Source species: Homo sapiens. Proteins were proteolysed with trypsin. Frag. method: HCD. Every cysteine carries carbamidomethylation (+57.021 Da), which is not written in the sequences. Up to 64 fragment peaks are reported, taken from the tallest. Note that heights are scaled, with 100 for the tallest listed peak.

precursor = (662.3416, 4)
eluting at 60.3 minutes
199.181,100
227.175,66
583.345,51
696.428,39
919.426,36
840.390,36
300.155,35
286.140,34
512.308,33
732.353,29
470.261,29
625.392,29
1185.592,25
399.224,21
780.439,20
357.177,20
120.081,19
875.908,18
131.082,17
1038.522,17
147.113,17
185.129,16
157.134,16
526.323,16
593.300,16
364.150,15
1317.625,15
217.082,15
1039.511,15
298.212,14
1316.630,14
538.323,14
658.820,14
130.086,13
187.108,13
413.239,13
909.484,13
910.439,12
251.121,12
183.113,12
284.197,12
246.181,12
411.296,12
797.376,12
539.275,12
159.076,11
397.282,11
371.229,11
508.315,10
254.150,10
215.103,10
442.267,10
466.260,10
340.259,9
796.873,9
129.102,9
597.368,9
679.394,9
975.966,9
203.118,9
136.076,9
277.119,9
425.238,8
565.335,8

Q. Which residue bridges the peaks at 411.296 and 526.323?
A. The match is aspartate (D): gap 115.027, residue mass 115.027.

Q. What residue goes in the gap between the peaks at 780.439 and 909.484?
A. The peaks are 129.045 apart, matching glutamate (E) with residue mass 129.043.

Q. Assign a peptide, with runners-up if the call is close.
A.
1) LLIADVAISASEFMFEETRNYVK 0.99

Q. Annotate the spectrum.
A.
m/z 147.113: y1
m/z 246.181: y2
m/z 679.394: y5
m/z 780.439: y6
m/z 909.484: y7
m/z 1038.522: y8
m/z 1185.592: y9
m/z 593.300: y9^2
m/z 1316.630: y10
m/z 658.820: y10^2
m/z 732.353: y11^2
m/z 796.873: y12^2
m/z 840.390: y13^2
m/z 875.908: y14^2
m/z 919.426: y15^2
m/z 975.966: y16^2
m/z 227.175: b2
m/z 340.259: b3
m/z 411.296: b4
m/z 526.323: b5
m/z 625.392: b6
m/z 696.428: b7
m/z 129.102: y1-H2O
m/z 130.086: y1-NH3
m/z 508.315: b5-H2O
m/z 199.181: a2
m/z 131.082: int(SA-CO)
m/z 157.134: int(IA-CO)
m/z 159.076: int(SA)
m/z 185.129: int(IA)
m/z 187.108: int(DV-CO)
m/z 215.103: int(DV)
m/z 217.082: int(SE)
m/z 277.119: int(EF)
m/z 284.197: int(VAI)
m/z 286.140: int(ADV)
m/z 298.212: int(LIA)
m/z 300.155: int(IAD)
m/z 357.177: int(ADVA)
m/z 364.150: int(SEF)
m/z 371.229: int(VAIS)
m/z 399.224: int(IADV)
m/z 413.239: int(LIAD)
m/z 120.081: imm. F
m/z 136.076: imm. Y
m/z 797.376: y12^2 isotope
m/z 1317.625: y10 isotope

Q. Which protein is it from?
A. Long-chain specific acyl-CoA dehydrogenase, mitochondrial (ACADL, P28330), residues 293 to 315.

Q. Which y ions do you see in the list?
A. y1, y2, y5, y6, y7, y8, y9, y10, y11, y12, y13, y14, y15 and y16.

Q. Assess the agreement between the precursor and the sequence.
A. m/z calculated: 662.3425. Resulting error: -1.4 ppm.